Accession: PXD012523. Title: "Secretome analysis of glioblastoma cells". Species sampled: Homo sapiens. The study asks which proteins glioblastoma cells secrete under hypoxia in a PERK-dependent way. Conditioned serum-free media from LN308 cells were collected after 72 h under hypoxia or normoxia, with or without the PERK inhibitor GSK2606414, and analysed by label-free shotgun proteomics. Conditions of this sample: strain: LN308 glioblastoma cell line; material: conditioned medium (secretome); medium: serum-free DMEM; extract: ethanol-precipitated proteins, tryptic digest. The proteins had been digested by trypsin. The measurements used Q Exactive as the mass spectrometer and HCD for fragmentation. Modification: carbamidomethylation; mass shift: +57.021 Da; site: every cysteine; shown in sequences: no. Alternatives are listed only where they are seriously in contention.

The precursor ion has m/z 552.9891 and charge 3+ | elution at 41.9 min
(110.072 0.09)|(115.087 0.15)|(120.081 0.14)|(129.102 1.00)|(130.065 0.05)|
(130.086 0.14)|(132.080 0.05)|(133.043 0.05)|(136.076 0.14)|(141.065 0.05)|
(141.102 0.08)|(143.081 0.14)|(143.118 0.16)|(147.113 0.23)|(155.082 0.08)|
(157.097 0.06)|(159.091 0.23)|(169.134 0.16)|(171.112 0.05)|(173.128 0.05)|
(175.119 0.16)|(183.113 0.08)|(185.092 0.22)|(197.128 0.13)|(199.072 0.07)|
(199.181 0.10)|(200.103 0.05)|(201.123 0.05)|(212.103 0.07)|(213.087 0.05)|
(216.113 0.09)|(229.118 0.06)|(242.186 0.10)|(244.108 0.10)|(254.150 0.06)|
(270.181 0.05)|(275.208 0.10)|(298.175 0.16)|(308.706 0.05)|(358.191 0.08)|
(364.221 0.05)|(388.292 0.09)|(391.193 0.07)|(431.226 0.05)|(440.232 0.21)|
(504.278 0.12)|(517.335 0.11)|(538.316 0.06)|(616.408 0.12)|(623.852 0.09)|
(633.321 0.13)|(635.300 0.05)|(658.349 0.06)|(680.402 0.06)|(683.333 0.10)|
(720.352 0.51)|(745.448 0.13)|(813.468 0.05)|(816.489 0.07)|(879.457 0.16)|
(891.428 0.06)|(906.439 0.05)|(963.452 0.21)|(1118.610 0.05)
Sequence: [Delta:H(2)C(2)]-TGLIKGSGTAEVELKK (prob. 85%)
Modifications: an acetaldehyde adduct on the N-terminus
Theoretical neutral mass: 1655.9458 Da
Precursor error: -0.2 ppm
Bonds covered: 11 of 15
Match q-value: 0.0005
Protein match: Pyruvate kinase PKM (PKM, P14618)
Protein positions: 121-136
Peak identities: 147.113 y1, 275.208 y2, 388.292 y3, 517.335 y4, 616.408 y5, 308.706 y5 2+, 745.448 y6, 816.489 y7, 1118.610 y11, 623.852 y12 2+, 680.402 y13 2+, 185.092 b2, 298.175 b3, 270.181 b5 2+, 129.102 y1-H2O, 130.086 y1-NH3, 364.221 y6-H2O 2+, 157.097 a2